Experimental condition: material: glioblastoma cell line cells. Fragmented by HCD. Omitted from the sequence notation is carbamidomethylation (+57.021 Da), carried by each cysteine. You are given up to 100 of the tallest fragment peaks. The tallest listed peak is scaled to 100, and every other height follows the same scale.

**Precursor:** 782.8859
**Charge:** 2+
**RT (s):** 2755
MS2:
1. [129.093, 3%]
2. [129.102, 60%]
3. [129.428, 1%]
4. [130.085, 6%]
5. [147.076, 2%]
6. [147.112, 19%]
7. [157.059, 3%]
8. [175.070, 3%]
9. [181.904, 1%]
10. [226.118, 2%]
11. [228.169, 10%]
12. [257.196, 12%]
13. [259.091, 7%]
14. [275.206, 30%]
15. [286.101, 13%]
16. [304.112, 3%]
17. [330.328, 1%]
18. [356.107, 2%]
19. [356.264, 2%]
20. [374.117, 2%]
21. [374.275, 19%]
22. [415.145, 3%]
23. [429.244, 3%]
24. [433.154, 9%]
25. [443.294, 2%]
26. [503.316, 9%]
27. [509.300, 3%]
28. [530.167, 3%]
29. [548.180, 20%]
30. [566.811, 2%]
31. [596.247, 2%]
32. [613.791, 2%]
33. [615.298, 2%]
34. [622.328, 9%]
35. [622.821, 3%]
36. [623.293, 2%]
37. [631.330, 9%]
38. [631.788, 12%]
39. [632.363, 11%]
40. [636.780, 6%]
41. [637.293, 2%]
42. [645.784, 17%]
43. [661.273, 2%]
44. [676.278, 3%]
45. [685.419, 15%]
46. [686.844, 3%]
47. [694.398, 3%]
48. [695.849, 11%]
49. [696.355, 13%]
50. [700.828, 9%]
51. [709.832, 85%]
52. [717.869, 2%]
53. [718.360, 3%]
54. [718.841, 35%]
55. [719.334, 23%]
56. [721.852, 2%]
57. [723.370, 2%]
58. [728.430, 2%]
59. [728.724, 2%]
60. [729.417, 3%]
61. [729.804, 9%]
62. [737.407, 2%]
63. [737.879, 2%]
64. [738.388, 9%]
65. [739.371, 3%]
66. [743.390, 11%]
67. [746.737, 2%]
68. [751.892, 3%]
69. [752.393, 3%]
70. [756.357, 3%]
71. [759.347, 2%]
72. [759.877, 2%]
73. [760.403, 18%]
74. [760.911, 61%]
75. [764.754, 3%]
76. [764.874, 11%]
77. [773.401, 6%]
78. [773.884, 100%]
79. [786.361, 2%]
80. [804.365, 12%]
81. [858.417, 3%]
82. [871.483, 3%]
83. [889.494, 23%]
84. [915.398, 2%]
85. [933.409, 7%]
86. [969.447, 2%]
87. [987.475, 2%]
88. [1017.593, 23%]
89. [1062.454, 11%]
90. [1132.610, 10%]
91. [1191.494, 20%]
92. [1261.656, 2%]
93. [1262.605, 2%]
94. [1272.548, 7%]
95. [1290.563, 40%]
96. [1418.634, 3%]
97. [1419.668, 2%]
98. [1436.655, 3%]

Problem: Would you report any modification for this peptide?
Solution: The answer is no.

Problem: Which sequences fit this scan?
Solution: SSEEDKKEEEVKK [high]

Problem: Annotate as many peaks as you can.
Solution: {"y1-H2O": 129.10, "y1-NH3": 130.09, "a2": 147.08, "y1": 147.11, "b2-H2O": 157.06, "b2": 175.07, "int. VK": 228.17, "y2-H2O": 257.20, "int. EE": 259.09, "y2": 275.21, "b3-H2O": 286.10, "b3": 304.11, "int. EED-H2O": 356.11, "y3-H2O": 356.26, "int. EED": 374.12, "y3": 374.28, "b4-H2O": 415.15, "b4": 433.15, "y4": 503.32, "y8 2+": 509.30, "b5-H2O": 530.17, "b5": 548.18, "y9 2+": 566.81, "b10 2+": 596.25, "y10-H2O 2+": 622.33, "y10-NH3 2+": 622.82, "y10 2+": 631.33, "y5": 632.36, "b11-H2O 2+": 636.78, "b11 2+": 645.78, "b6": 676.28, "y11-H2O 2+": 686.84, "y11 2+": 695.85, "y11 2+ iso1": 696.36, "b12-H2O 2+": 700.83, "b12 2+": 709.83, "y12 2+": 739.37, "y6-H2O": 743.39, "precursor-H2O 2+": 773.88, "b7-H2O": 786.36, "b7": 804.37, "y7-H2O": 871.48, "y7": 889.49, "b8-H2O": 915.40, "b8": 933.41, "y8": 1017.59, "b9": 1062.45, "y9": 1132.61, "b10": 1191.49, "y10": 1261.66, "b11-H2O": 1272.55, "b11": 1290.56}